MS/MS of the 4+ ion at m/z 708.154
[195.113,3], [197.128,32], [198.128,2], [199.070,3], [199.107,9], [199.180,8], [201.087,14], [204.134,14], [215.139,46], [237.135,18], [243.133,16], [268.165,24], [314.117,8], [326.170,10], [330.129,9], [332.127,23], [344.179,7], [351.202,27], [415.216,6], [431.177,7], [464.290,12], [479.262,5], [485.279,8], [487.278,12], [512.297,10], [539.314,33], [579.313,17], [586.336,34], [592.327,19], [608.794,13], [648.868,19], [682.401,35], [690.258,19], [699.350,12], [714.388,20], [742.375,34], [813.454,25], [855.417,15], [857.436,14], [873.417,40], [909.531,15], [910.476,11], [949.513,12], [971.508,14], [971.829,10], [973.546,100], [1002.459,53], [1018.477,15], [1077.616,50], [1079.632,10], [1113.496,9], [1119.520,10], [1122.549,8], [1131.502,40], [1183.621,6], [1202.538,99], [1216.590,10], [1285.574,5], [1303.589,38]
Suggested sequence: KLRELDLSNNLLETLPANLGLSHLR [0.90]
PTMs: none; Elemental formula: C124H213N37O38; Calculated mass: 2828.5872 Da; Bonds covered: 6 of 24; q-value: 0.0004; Protein match: Leucine-rich repeat and WD repeat-containing protein 1 (LRWD1, Q8BUI3)
Marked peaks:
[195.113,3] n/a, [197.128,32] n/a, [198.128,2] n/a, [199.070,3] n/a, [199.107,9] n/a, [199.180,8] n/a, [201.087,14] n/a, [204.134,14] n/a, [215.139,46] n/a, [237.135,18] n/a, [243.133,16] n/a, [268.165,24] n/a, [314.117,8] n/a, [326.170,10] n/a, [330.129,9] n/a, [332.127,23] n/a, [344.179,7] n/a, [351.202,27] n/a, [415.216,6] n/a, [431.177,7] n/a, [464.290,12] n/a, [479.262,5] n/a, [485.279,8] n/a, [487.278,12] n/a, [512.297,10] y4, [539.314,33] y10^2, [579.313,17] n/a, [586.336,34] n/a, [592.327,19] b10^2, [608.794,13] n/a, [648.868,19] b11^2, [682.401,35] y6, [690.258,19] n/a, [699.350,12] n/a, [714.388,20] n/a, [742.375,34] n/a, [813.454,25] n/a, [855.417,15] n/a, [857.436,14] n/a, [873.417,40] n/a, [909.531,15] y8, [910.476,11] n/a, [949.513,12] n/a, [971.508,14] n/a, [971.829,10] n/a, [973.546,100] n/a, [1002.459,53] n/a, [1018.477,15] n/a, [1077.616,50] y10, [1079.632,10] n/a, [1113.496,9] n/a, [1119.520,10] n/a, [1122.549,8] n/a, [1131.502,40] n/a, [1183.621,6] n/a, [1202.538,99] n/a, [1216.590,10] n/a, [1285.574,5] n/a, [1303.589,38] n/a
Probably mixed in: ITAEEMYDIFGK/2 at m/z 708.84, with 204.13 y2; 215.14 b2; 351.20 y3; 464.29 y4; 579.31 y5; 742.38 y6; 873.42 y7; 1002.46 y8; 1131.50 y9; 1202.54 y10; 1303.59 y11

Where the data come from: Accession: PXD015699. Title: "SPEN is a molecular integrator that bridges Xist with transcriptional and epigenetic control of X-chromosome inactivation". The sample is from Mus musculus. The sample: material: nuclear extract; extract: GFP-trap immunoprecipitate. Peptides were generated by digestion with trypsin. Fragmentation by HCD; spectra measured on Q Exactive HF-X.